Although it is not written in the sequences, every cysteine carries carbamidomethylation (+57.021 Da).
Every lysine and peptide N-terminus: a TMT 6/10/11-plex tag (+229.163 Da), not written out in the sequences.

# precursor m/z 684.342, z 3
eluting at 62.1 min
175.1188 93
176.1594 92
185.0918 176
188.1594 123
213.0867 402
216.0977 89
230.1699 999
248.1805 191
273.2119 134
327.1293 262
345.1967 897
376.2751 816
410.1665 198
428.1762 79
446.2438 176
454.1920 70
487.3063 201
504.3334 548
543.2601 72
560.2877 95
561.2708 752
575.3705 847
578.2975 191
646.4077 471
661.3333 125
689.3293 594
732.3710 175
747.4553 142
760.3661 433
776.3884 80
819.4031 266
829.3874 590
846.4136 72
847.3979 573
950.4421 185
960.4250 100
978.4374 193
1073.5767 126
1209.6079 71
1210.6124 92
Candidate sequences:
- N(+0.98)TDQASMPDNTAAQK (confidence 99%)
Chemical formula: C78[13C]8H141N21[15N]2O32S | Bond coverage: 12 of 14 | Neutral mass: 2050.004 Da
Peak annotations: PD-CO internal at 185.0918, PD internal at 213.0867, NT internal at 216.0977, tag ion at 230.1699, PDN internal at 327.1293, b1 at 345.1967, y1 at 376.2751, PDNT internal at 428.1762, b2 at 446.2438, y2-NH3 at 487.3063, y2 at 504.3334, b3-H2O at 543.2601, b3 at 561.2708, y3 at 575.3705, y4 at 646.4077, a4 at 661.3333, b4 at 689.3293, a5 at 732.3710, y5 at 747.4553, b5 at 760.3661, a6 at 819.4031, b6-H2O at 829.3874, b6 at 847.3979, a7 at 950.4421, b7-H2O at 960.4250, b7 at 978.4374, y8 at 1073.5767

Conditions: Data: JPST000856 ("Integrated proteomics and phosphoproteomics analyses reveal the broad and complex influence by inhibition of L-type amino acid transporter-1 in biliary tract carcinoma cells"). The biological source of the sample is Homo sapiens. Sample conditions: strain: KKU-100; material: biliary tract cancer cells; extract: whole proteome. Peptides were generated by digestion with trypsin. Measured on Q Exactive.